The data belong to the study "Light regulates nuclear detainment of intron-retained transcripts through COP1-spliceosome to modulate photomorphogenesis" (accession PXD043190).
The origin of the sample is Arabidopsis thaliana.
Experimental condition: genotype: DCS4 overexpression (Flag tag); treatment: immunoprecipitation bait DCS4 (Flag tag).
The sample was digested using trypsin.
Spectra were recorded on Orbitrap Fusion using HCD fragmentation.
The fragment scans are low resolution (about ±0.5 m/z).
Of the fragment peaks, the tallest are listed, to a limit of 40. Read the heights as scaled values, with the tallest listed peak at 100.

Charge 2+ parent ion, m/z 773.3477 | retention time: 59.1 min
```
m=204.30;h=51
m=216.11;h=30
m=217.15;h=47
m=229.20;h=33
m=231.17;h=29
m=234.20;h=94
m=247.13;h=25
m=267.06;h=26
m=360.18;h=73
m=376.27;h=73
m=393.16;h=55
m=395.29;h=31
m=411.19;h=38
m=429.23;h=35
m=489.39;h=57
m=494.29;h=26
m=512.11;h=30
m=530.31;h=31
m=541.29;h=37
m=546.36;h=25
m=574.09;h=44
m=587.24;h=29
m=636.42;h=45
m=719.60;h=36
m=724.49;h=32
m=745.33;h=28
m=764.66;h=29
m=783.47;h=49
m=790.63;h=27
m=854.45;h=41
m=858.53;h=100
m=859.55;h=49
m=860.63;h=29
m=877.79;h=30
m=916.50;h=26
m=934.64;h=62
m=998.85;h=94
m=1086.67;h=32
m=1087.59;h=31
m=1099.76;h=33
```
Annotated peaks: y2 = 204.30, a2 = 231.17, b3 = 360.18, y4 = 376.27, b4-H2O = 429.23, y5 = 489.39, b5-H2O = 530.31, b6-H2O = 587.24, y6 = 636.42, b8-H2O = 745.33, precursor-H2O²⁺ = 764.66, y7 = 783.47, y8 = 854.45, y10 = 998.85, y11 = 1099.76
What it could be:
1) [Gln->pyro-Glu]-QFTSTGSAFM[Oxidation]IGDGK | 99%
Precursor mass error: -0.6 ppm
Share of listed intensity explained: 41%
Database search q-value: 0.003
Residues the ladder does not order: Q1-T3, G6-S7, G12-D13, G14-K15